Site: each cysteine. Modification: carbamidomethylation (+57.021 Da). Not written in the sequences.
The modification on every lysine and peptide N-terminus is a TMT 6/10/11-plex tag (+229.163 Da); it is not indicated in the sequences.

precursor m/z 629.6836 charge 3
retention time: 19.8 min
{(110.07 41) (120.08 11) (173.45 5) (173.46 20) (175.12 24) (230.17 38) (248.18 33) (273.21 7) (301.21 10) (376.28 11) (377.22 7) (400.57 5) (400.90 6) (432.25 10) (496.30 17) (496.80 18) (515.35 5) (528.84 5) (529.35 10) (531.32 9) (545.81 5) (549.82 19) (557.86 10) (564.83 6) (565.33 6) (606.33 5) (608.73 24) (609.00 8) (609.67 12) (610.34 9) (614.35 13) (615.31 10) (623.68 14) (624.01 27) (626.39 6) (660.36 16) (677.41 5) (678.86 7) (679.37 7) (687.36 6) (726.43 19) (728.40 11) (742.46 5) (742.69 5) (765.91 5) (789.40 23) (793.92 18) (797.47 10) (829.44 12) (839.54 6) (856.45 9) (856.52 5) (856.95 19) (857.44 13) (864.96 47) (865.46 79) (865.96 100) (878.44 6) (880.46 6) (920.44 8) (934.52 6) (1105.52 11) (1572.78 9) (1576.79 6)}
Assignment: AMVEEMQGHLKR
Confidence in the match: very strong, 99%
Modified residues: only the fixed ones
Intensity explained: 34%
Bonds covered: 9 of 11
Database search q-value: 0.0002
Protein: Transducin beta-like protein 2 (TBL2, Q9Y4P3)
Measured neutral mass: 1886.029 Da
Stretches of unproven order: H9-K11
Ion assignments:
{(110.07 41) [immonium H] (120.08 11) [n/a] (173.45 5) [n/a] (173.46 20) [n/a] (175.12 24) [y1] (230.17 38) [intact tag] (248.18 33) [n/a] (273.21 7) [a1] (301.21 10) [b1] (376.28 11) [n/a] (377.22 7) [n/a] (400.57 5) [n/a] (400.90 6) [n/a] (432.25 10) [b2] (496.30 17) [n/a] (496.80 18) [n/a] (515.35 5) [y2-NH3] (528.84 5) [n/a] (529.35 10) [n/a] (531.32 9) [b3] (545.81 5) [n/a] (549.82 19) [y7++] (557.86 10) [n/a] (564.83 6) [n/a] (565.33 6) [n/a] (606.33 5) [n/a] (608.73 24) [n/a] (609.00 8) [n/a] (609.67 12) [n/a] (610.34 9) [n/a] (614.35 13) [y8++] (615.31 10) [n/a] (623.68 14) [p-H2O+++] (624.01 27) [p-NH3+++] (626.39 6) [n/a] (660.36 16) [b4] (677.41 5) [n/a] (678.86 7) [y9++] (679.37 7) [n/a] (687.36 6) [n/a] (726.43 19) [n/a] (728.40 11) [y10++] (742.46 5) [n/a] (742.69 5) [n/a] (765.91 5) [n/a] (789.40 23) [b5] (793.92 18) [y11++] (797.47 10) [n/a] (829.44 12) [n/a] (839.54 6) [y5] (856.45 9) [n/a] (856.52 5) [n/a] (856.95 19) [n/a] (857.44 13) [n/a] (864.96 47) [n/a] (865.46 79) [n/a] (865.96 100) [n/a] (878.44 6) [n/a] (880.46 6) [n/a] (920.44 8) [b6] (934.52 6) [n/a] (1105.52 11) [b8] (1572.78 9) [n/a] (1576.79 6) [n/a]}
Probably co-isolated: ILTANNPHAPQNIVR (3+, m/z 629.70): y6 726.43, b5 742.46, y7 797.47, y8 934.52

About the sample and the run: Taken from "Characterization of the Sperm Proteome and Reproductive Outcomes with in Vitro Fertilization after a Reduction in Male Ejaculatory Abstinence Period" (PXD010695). Material from Homo sapiens was analysed. The sample: material: sperm from semen; clinical group: normal. Digested with trypsin. Spectra were acquired by HCD fragmentation; the instrument was Orbitrap Fusion.